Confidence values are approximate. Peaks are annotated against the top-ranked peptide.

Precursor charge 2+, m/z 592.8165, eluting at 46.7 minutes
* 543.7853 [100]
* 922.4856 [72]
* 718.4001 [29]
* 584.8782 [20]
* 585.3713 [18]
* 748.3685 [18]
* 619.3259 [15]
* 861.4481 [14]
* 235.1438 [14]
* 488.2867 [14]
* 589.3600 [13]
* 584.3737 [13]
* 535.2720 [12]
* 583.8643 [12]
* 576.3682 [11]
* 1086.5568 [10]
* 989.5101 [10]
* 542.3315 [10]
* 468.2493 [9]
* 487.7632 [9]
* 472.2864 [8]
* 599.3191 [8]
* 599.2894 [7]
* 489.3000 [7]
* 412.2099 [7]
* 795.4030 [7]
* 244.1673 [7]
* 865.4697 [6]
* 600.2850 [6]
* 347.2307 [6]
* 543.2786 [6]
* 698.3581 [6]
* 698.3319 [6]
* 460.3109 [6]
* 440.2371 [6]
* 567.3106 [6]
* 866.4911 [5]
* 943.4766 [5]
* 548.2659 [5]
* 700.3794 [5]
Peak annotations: a2 = 235.1438, y3 = 347.2307, y4 = 460.3109, y9++ = 543.2786, y5 = 589.3600, y6-H2O = 700.3794, y6 = 718.4001, y7 = 865.4697, y8 = 922.4856
Plausible peptides: {"VYGFEELSLK": 0.99}
Monoisotopic mass: 1183.6125 Da | Precursor mass error: +5.0 ppm | Share of listed intensity explained: 29% | Bond coverage: 7 of 9

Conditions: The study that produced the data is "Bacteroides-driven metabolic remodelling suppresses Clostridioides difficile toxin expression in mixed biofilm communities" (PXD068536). Derived from Phocaeicola dorei CL02T00C15. Experimental condition: strain: CL02T00C15; medium: SAB+ broth. The proteins had been digested by trypsin. What were the spectra measured on? timsTOF Pro.